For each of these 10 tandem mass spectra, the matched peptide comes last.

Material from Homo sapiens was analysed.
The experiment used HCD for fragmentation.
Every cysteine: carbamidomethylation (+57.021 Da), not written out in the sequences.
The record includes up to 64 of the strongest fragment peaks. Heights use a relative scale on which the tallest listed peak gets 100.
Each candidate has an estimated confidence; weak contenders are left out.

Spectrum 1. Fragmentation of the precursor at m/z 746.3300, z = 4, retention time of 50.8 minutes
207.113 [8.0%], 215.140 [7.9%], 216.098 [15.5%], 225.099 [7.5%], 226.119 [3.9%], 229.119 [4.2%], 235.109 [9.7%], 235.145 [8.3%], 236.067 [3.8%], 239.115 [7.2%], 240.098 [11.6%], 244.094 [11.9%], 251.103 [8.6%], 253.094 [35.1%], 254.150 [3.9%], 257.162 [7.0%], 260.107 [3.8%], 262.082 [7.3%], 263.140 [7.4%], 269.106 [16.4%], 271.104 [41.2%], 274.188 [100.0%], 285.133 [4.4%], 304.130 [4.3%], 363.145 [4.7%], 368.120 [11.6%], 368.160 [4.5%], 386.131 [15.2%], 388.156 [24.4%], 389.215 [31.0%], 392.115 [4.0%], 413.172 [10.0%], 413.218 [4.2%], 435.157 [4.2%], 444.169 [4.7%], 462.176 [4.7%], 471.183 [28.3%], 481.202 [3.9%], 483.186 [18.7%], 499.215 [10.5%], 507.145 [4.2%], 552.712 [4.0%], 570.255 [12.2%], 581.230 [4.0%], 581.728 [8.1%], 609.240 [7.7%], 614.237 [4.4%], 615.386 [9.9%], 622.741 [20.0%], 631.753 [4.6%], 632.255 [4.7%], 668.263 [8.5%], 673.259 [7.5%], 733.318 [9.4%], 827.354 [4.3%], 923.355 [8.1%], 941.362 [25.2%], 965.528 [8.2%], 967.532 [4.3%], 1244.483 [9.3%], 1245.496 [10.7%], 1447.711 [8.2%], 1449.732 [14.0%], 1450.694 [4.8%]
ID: HMHFDGTDYGTLLSQQMGMVYALDHD
Estimated probability: 90%
Modifications: none; Chemical formula: C129H188N34O42S3
Fragment matches: 207.113 (internal YA-CO) | 215.140 (internal TL) | 216.098 (internal SQ) | 229.119 (internal LD) | 235.109 (internal YA) | 235.145 (internal VY-CO) | 253.094 (y2-H2O) | 260.107 (internal QM) | 263.140 (internal VY) | 269.106 (b2) | 271.104 (y2) | 285.133 (internal HF) | 363.145 (b6 2+) | 368.120 (y3-H2O) | 386.131 (y3) | 388.156 (b3-H2O) | 462.176 (b8-H2O 2+) | 471.183 (b8 2+) | 481.202 (y4-H2O) | 499.215 (y4) | 552.712 (b9 2+) | 570.255 (y5) | 581.230 (b10 2+) | 622.741 (b11-H2O 2+) | 631.753 (b11 2+) | 632.255 (b11 2+ iso1) | 668.263 (b5) | 733.318 (y6) | 923.355 (b8-H2O) | 941.362 (b8) | 1244.483 (b11-H2O) | 1245.496 (b11-H2O iso1)

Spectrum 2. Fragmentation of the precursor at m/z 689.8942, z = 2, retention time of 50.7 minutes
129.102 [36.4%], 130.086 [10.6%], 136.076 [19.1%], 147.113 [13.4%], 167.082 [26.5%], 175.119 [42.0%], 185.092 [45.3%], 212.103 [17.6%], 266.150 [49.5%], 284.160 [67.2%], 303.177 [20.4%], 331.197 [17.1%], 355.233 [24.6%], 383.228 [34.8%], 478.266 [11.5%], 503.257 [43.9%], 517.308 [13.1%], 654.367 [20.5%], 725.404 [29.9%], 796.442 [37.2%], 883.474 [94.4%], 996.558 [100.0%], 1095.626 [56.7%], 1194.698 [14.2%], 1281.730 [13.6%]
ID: PSVVLSAAHTVAAR
Estimated probability: 99%
Modifications: none; Chemical formula: C60H103N19O18
Fragment matches: 167.082 (b2-H2O) | 175.119 (y1) | 185.092 (b2) | 266.150 (b3-H2O) | 284.160 (b3) | 355.233 (a4) | 383.228 (b4) | 517.308 (y5) | 654.367 (y6) | 725.404 (y7) | 796.442 (y8) | 883.474 (y9) | 996.558 (y10) | 1095.626 (y11) | 1194.698 (y12) | 1281.730 (y13)

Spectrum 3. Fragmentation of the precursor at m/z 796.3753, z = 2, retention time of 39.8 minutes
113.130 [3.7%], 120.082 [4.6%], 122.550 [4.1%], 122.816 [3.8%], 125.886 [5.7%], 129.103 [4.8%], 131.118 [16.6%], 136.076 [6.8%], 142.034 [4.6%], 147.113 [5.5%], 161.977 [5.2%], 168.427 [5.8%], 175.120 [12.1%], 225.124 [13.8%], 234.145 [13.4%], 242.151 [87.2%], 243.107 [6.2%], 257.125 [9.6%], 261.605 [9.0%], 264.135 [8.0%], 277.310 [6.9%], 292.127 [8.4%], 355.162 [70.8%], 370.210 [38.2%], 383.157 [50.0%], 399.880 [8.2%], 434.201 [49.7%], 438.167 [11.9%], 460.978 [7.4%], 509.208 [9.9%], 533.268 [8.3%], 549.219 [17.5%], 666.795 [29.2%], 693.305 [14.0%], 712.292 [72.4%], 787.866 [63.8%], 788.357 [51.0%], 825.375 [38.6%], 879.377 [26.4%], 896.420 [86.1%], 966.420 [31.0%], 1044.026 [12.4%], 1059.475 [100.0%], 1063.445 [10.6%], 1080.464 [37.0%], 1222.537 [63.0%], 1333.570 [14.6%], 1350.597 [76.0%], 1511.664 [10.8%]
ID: LQQYYAIYDSGDR
Estimated probability: 99%
Modifications: none; Chemical formula: C71H102N18O24
Fragment matches: 136.076 (imm Y) | 175.120 (y1) | 225.124 (b2-NH3) | 242.151 (b2) | 257.125 (internal QQ) | 264.135 (internal QY-CO) | 292.127 (internal QY) | 370.210 (b3) | 434.201 (y4) | 533.268 (b4) | 666.795 (y11-H2O 2+) | 712.292 (y6) | 787.866 (parent-NH3 2+) | 825.375 (y7) | 896.420 (y8) | 1059.475 (y9) | 1222.537 (y10) | 1333.570 (y11-NH3) | 1350.597 (y11)

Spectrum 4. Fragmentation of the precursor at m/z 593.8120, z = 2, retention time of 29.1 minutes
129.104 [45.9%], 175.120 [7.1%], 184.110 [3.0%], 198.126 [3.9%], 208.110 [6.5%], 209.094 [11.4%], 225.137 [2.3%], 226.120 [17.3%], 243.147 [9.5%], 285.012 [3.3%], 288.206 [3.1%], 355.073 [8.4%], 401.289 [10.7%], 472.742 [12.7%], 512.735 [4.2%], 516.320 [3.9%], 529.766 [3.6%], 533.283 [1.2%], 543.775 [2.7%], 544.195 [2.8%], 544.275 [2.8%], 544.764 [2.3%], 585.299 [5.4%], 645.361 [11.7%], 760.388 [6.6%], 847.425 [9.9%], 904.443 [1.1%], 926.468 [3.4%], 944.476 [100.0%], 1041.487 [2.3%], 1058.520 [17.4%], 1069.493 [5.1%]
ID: KNPSDEDLLR
Estimated probability: 99%
Modifications: none; Chemical formula: C49H83N15O19
Fragment matches: 175.120 (y1) | 225.137 (b2-H2O) | 226.120 (b2-NH3) | 243.147 (b2) | 288.206 (y2) | 401.289 (y3) | 472.742 (y8 2+) | 516.320 (y4) | 529.766 (y9 2+) | 544.195 (internal PSDED) | 585.299 (parent-NH3 2+) | 645.361 (y5) | 760.388 (y6) | 847.425 (y7) | 926.468 (y8-H2O) | 944.476 (y8) | 1041.487 (y9-NH3) | 1058.520 (y9)

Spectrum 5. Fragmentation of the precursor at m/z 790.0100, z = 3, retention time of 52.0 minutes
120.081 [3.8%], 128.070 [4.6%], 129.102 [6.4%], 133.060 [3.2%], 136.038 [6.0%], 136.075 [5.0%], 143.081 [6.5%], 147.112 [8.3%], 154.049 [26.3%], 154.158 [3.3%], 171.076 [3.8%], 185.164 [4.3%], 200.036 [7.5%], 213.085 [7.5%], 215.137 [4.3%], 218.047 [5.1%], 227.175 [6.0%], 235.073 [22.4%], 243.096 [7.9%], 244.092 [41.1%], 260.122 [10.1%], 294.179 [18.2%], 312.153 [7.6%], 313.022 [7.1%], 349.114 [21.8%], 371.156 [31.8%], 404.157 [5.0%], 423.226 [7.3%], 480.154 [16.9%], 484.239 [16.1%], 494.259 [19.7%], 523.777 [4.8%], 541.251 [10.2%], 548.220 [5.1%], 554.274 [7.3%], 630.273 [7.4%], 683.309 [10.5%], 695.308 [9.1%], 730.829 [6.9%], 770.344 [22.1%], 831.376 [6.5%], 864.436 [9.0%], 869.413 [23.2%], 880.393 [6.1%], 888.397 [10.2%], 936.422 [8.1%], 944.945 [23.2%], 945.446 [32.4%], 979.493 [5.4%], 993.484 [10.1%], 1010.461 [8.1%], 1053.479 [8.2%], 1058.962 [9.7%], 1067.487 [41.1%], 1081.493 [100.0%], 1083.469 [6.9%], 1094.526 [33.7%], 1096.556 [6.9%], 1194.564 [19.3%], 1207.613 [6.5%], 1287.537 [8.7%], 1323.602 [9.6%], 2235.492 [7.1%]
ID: SM[Oxidation]NMLNSNHELPDVSEFMTR
Estimated probability: 90%
Modifications: oxidation on M2; Chemical formula: C97H154N28O35S3
Fragment matches: 120.081 (imm F) | 171.076 (b2-CH4SO) | 213.085 (internal PD) | 235.073 (b2) | 312.153 (internal PDV) | 349.114 (b3) | 480.154 (b4) | 541.251 (y9 2+) | 554.274 (y4) | 683.309 (y5) | 730.829 (y12 2+) | 770.344 (y6) | 831.376 (y14 2+) | 869.413 (y7) | 888.397 (y15 2+) | 936.422 (y16-NH3 2+) | 944.945 (y16 2+) | 945.446 (y16 2+ iso1) | 1010.461 (y17 2+) | 1058.962 (y18-NH3 2+) | 1067.487 (y18 2+) | 1081.493 (y9) | 1194.564 (y10) | 1287.537 (b11) | 1323.602 (y11)

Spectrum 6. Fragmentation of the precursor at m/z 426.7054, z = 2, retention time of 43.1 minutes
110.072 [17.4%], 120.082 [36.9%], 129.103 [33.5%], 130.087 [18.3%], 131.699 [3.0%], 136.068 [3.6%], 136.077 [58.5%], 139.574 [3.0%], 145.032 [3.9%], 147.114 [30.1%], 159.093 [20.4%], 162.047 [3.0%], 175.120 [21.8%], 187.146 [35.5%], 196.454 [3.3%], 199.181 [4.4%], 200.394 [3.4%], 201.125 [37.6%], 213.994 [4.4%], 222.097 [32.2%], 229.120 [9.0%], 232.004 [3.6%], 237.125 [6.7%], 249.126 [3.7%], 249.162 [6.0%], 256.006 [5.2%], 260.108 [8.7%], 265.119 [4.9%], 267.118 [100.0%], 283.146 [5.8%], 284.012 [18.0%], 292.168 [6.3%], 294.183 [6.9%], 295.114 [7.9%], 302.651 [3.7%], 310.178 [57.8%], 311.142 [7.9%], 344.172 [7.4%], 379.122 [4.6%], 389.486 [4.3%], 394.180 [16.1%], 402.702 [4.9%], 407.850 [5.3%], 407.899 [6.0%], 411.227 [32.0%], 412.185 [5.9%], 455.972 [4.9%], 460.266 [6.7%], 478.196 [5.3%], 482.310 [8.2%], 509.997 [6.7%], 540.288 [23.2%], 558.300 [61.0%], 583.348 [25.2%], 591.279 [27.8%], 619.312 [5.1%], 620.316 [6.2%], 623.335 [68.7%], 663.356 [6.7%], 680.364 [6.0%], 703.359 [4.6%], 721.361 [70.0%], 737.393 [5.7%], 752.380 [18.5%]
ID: MYFTYK
Estimated probability: 99%
Modifications: none; Chemical formula: C42H57N7O10S
Fragment matches: 120.082 (imm F) | 129.103 (y1-H2O) | 130.087 (y1-NH3) | 136.077 (imm Y) | 147.114 (y1) | 237.125 (internal TY-CO) | 249.126 (internal FT) | 265.119 (internal TY) | 267.118 (a2) | 283.146 (internal YF-CO) | 292.168 (y2-H2O) | 295.114 (b2) | 310.178 (y2) | 311.142 (internal YF) | 411.227 (y3) | 540.288 (y4-H2O) | 558.300 (y4) | 721.361 (y5)

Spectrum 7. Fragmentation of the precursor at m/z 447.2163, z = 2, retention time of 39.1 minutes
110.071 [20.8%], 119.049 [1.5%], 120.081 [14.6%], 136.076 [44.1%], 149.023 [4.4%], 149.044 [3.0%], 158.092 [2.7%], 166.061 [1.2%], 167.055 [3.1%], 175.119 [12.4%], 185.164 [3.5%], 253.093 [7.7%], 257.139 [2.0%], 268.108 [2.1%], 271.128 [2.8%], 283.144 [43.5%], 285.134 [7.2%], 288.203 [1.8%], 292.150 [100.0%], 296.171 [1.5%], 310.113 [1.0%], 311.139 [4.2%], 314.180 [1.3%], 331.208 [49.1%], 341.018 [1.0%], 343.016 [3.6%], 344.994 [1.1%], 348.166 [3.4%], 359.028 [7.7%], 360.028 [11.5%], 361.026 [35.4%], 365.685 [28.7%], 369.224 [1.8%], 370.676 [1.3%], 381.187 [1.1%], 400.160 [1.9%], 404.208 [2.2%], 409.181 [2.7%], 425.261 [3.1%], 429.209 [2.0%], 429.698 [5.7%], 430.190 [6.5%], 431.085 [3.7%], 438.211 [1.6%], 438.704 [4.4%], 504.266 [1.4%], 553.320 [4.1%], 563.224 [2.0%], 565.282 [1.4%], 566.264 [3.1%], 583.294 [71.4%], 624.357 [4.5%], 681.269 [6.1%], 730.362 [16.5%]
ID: YFHDGVR
Estimated probability: 90%
Modifications: none; Chemical formula: C41H56N12O11
Fragment matches: 110.071 (imm H) | 120.081 (imm F) | 136.076 (imm Y) | 158.092 (y1-NH3) | 175.119 (y1) | 253.093 (internal HD) | 257.139 (internal FH-CO) | 283.144 (a2) | 285.134 (internal FH) | 292.150 (y5 2+) | 310.113 (internal HDG) | 311.139 (b2) | 314.180 (y3-NH3) | 331.208 (y3) | 365.685 (y6 2+) | 400.160 (internal FHD) | 409.181 (internal HDGV) | 429.209 (y4-NH3) | 430.190 (b3-H2O) | 438.211 (parent-H2O 2+) | 438.704 (parent-NH3 2+) | 563.224 (b4) | 565.282 (y5-H2O) | 566.264 (y5-NH3) | 583.294 (y5) | 730.362 (y6)

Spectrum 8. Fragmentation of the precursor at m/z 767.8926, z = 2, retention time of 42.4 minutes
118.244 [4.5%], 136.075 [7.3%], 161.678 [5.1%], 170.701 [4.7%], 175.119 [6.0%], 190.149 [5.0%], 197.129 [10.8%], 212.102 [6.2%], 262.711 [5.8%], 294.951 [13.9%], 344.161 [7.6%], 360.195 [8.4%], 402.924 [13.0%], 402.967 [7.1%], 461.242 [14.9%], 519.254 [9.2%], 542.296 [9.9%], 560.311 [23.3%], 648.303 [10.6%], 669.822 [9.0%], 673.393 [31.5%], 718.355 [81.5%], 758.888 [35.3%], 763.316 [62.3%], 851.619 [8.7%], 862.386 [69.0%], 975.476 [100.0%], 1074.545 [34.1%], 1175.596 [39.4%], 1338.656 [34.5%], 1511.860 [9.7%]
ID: VPYTVLVDEESQR
Estimated probability: 99%
Modifications: none; Chemical formula: C67H107N17O24
Fragment matches: 136.075 (imm Y) | 175.119 (y1) | 197.129 (b2) | 360.195 (b3) | 461.242 (b4) | 519.254 (y4) | 542.296 (b5-H2O) | 560.311 (b5) | 648.303 (y5) | 669.822 (y11 2+) | 673.393 (b6) | 718.355 (y12 2+) | 758.888 (parent-H2O 2+) | 763.316 (y6) | 862.386 (y7) | 975.476 (y8) | 1074.545 (y9) | 1175.596 (y10) | 1338.656 (y11)

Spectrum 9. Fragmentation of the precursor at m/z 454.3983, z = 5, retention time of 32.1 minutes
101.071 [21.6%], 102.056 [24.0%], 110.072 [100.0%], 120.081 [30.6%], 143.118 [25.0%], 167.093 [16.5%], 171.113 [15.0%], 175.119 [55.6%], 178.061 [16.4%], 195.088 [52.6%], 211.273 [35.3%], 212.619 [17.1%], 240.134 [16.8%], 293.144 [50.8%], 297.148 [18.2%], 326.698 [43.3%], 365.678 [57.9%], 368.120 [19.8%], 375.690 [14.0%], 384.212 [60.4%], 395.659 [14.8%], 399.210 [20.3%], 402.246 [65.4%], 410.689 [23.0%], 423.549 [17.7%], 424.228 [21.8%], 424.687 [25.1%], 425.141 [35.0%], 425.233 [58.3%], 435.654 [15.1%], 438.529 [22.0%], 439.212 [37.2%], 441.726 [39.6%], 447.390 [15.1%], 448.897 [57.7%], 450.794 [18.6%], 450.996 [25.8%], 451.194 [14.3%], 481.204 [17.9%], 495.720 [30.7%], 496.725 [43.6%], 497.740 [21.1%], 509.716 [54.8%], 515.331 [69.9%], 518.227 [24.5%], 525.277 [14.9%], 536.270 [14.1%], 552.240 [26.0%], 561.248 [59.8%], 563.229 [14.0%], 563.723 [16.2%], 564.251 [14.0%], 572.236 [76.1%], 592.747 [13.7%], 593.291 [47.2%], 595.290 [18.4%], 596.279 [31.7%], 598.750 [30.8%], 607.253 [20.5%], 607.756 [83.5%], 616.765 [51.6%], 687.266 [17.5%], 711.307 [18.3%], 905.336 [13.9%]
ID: GHDDLHDDLQEDFHGHSHR with an M+1 precursor
Estimated probability: 85%
Modifications: none; Chemical formula: C94H131N33O34
Fragment matches: 101.071 (imm Q) | 102.056 (imm E) | 110.072 (imm H) | 120.081 (imm F) | 167.093 (a2) | 175.119 (y1) | 195.088 (b2) | 293.144 (y7 3+) | 297.148 (y5 2+) | 365.678 (y6 2+) | 368.120 (internal HDD) | 395.659 (b7 2+) | 399.210 (y3) | 425.141 (b4) | 439.212 (y7 2+) | 450.794 (parent-NH3 5+) | 450.996 (parent-NH3 5+ iso1) | 451.194 (parent-NH3 5+ iso2) | 481.204 (internal HDDL) | 496.725 (y8 2+) | 509.716 (b9 2+) | 536.270 (y4) | 552.240 (y9-H2O 2+) | 561.248 (y9 2+) | 593.291 (y5) | 616.765 (y10-NH3 2+) | 687.266 (b12-NH3 2+) | 905.336 (b8)

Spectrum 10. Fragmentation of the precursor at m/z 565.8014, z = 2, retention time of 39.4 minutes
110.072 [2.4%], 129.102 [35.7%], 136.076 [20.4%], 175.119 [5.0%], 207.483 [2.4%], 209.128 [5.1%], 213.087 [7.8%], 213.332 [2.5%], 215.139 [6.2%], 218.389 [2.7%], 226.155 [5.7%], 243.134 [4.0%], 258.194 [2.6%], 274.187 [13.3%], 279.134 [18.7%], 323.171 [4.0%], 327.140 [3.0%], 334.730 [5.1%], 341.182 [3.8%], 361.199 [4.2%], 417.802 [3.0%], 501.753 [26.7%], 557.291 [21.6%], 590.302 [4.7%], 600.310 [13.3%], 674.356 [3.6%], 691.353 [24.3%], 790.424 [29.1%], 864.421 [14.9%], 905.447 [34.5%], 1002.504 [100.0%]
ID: KPDVTQTWR
Estimated probability: 99%
Modifications: none; Chemical formula: C50H79N15O15
Fragment matches: 175.119 (y1) | 209.128 (b2-NH3) | 213.087 (internal PD) | 226.155 (b2) | 323.171 (b3-H2O) | 341.182 (b3) | 361.199 (y2) | 501.753 (y8 2+) | 557.291 (parent-NH3 2+) | 590.302 (y4) | 691.353 (y5) | 790.424 (y6) | 905.447 (y7) | 1002.504 (y8)